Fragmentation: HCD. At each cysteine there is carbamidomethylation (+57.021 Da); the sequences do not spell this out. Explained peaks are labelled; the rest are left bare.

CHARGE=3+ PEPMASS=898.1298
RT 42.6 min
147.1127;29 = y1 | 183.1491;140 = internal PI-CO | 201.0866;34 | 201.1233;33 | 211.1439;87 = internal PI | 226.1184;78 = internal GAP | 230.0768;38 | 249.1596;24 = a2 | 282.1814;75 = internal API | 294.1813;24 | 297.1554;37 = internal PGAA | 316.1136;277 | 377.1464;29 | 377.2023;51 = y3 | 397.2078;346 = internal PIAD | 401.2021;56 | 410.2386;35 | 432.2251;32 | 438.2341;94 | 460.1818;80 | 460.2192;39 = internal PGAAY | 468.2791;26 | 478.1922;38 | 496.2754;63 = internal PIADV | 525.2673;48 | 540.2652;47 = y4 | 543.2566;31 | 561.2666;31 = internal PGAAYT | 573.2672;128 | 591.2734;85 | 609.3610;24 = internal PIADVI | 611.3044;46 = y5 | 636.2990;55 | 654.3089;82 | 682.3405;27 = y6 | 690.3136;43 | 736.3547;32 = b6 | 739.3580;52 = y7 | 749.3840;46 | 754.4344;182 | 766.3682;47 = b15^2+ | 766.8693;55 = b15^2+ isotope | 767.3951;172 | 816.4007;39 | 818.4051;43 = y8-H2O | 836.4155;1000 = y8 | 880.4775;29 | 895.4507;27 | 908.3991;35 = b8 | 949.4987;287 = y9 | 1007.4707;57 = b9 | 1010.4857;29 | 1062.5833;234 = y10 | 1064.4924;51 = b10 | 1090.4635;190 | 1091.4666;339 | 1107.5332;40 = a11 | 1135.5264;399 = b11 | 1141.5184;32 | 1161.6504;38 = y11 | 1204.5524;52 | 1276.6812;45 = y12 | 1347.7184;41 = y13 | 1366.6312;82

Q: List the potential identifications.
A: IYQGHHGDVGAPIADVILPGAAYTEK
Certainty: 0.99
Runners-up: none

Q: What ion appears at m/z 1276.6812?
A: mz=1276.6812; ion=y12; description=the last 12 residues (DVILPGAAYTEK), charge 1+

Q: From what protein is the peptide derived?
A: NADH-ubiquinone oxidoreductase 75 kDa subunit, mitochondrial (NDUFS1, P28331), residues 567 to 592.